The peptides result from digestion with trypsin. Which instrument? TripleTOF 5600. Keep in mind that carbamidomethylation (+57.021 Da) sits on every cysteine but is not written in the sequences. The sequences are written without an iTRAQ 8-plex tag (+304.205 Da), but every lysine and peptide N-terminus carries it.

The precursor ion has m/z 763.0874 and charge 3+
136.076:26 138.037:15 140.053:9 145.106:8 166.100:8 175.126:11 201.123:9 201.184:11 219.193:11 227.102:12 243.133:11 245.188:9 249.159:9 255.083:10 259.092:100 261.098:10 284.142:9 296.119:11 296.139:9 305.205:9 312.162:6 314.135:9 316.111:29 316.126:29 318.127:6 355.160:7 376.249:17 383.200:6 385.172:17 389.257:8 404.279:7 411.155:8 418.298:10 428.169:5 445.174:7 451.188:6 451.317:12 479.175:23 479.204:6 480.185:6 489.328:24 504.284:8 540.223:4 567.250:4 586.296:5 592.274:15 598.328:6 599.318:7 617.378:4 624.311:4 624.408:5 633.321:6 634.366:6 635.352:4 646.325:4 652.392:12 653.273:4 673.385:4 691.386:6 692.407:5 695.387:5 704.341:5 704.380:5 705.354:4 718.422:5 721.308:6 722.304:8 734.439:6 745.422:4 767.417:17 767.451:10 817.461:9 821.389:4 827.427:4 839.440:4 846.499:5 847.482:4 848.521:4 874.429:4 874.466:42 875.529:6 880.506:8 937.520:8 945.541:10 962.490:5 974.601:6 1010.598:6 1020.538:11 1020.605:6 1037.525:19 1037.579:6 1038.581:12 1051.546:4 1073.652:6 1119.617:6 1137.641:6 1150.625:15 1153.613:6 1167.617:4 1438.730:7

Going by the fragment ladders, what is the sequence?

Precursor neutral mass is 2286.240 Da (m/z 763.0874, charge state 3+).

y fragments, read from the C-terminus, starting with one water and one proton (19.018):
y 389.257: +370.239 = a stretch that the mass alone does not identify
y 504.284: +115.027 = D
y 633.321: +129.037 = E
y 874.466: +241.145 = maybe L/I + Q; order not shown
y 1037.525: +163.059 = Y
y 1150.625: +113.100 = L/I
From the last y ion to the intact peptide (MH+): 1136.62 = a stretch that the mass alone does not identify

Reading from the N-terminal end, the b series starts at a proton (1.007):
b1 376.249: +375.242 = A with the terminal +304.21
b2 489.328: +113.079 = L/I
b3 652.392: +163.064 = Y
b4 767.417: +115.025 = perhaps D
b5 880.506: +113.089 = L/I
b6 937.520: +57.014 = G
b7 1038.581: +101.061 = T
b8 1137.641: +99.060 = V

These singly charged ions give only part of the sequence: ALY<gap 115.025>LGTVLY<gap 241.145>ED<gap 370.239>. L is written for L/I.

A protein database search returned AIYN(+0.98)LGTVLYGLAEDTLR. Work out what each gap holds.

The gap of 115.025 is N(+0.98), calculated 115.027.
The gap of 241.145 is GLA, calculated 241.143.
The gap of 370.239 is TLR, calculated 370.233.
Total: 2286.241 Da calculated, 2286.240 Da from the precursor.

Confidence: 99%
Peak annotations: 389.257 -> y_3, 504.284 -> y_4, 633.321 -> y_5, 874.466 -> y_8, 1037.525 -> y_9, 1150.625 -> y_10, 704.380 -> y_13(2+), 376.249 -> b_1, 489.328 -> b_2, 652.392 -> b_3, 767.417 -> b_4, 880.506 -> b_5, 937.520 -> b_6, 1038.581 -> b_7, 1137.641 -> b_8, 1119.617 -> b_8-18, 624.408 -> a_3, 136.076 -> immonium Y